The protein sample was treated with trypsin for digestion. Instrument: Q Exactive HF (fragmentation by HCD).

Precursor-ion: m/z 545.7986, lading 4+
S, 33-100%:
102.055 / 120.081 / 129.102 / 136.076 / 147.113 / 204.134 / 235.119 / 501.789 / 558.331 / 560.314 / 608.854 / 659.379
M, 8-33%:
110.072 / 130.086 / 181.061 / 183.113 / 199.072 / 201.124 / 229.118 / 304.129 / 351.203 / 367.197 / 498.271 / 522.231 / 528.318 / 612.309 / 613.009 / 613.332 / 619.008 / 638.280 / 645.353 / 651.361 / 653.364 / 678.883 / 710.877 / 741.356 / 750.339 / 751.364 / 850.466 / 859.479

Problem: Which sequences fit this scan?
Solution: LDPHTGELTTLSVLDRERK (99%)

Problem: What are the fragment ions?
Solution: E immonium at 102.055; H immonium at 110.072; y1-H2O at 129.102; y1-NH3 at 130.086; y1 at 147.113; a2 at 201.124; b2 at 229.118; y8²⁺ at 501.789; int PHTGE at 522.231; y9²⁺ at 558.331; y10²⁺ at 608.854; y16³⁺ at 619.008; y17³⁺ at 651.361; y11²⁺ at 659.379; b7 at 750.339; y15-H2O²⁺ at 850.466; y15²⁺ at 859.479

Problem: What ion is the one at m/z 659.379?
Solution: The m/z 659.379 peak is y11²⁺, meaning the last 11 residues (TTLSVLDRERK), charge 2+.

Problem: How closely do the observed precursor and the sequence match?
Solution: The computed m/z is 545.7972; the error is therefore +2.6 ppm.

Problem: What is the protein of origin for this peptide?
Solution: Protocadherin Fat 2 (Fat2, Q5F226), residues 3062 to 3080.